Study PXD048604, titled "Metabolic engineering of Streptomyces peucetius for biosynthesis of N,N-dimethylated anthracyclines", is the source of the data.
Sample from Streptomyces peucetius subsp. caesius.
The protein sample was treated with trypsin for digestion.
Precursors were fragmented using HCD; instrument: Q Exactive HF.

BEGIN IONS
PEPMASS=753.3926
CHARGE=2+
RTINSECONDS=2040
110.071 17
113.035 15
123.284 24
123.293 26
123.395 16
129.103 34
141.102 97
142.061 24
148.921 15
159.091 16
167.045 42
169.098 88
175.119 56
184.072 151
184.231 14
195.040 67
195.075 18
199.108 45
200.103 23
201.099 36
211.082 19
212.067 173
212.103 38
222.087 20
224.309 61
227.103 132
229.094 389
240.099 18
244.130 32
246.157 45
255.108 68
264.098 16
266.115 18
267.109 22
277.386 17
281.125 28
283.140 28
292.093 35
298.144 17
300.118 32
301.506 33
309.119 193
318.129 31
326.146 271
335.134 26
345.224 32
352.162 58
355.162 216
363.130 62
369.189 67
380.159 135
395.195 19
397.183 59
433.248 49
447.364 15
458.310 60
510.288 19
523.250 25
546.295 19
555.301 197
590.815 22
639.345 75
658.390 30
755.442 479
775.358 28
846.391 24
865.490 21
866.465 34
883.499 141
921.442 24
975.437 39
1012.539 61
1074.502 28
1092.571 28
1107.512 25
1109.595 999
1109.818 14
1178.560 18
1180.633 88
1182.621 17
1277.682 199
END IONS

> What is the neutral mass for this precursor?
Multiplying (m/z − 1.00728) by 2 gives a neutral mass of 1504.771 Da.

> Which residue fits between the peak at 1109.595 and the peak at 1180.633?
The spacing of 71.038 matches alanine (A), whose residue mass is 71.037.

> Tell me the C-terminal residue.
R, that is, arginine.

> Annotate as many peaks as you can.
175.119 -> y1+ | 246.157 -> y2+ | 345.224 -> y3+ | 458.310 -> y4+ | 658.390 -> y6+ | 755.442 -> y7+ | 883.499 -> y8+ | 1012.539 -> y9+ | 1109.595 -> y10+ | 555.301 -> y10++ | 1180.633 -> y11+ | 590.815 -> y11++ | 1277.682 -> y12+ | 639.345 -> y12++ | 229.094 -> b2+ | 326.146 -> b3+ | 397.183 -> b4+ | 865.490 -> y8-H2O+ | 866.465 -> y8-NH3+ | 433.248 -> y8-H2O++ | 1092.571 -> y10-NH3+ | 546.295 -> y10-H2O++ | 211.082 -> b2-H2O+ | 212.067 -> b2-NH3+ | 309.119 -> b3-NH3+ | 380.159 -> b4-NH3+ | 201.099 -> a2+ | 369.189 -> a4+ | 141.102 -> internal PA-CO | 169.098 -> internal PA | 199.108 -> internal PE-CO | 212.103 -> internal NP | 227.103 -> internal PE | 283.140 -> internal NPA | 355.162 -> internal PEQ | 395.195 -> internal PAPE | 510.288 -> internal PAELV | 523.250 -> internal PAPEQ

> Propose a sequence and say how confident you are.
NNPAPEQPAELVAR
Chance of being right: 99%

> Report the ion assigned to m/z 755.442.
m/z 755.442 is due to y7+, that is, the last 7 residues (PAELVAR), charge 1+.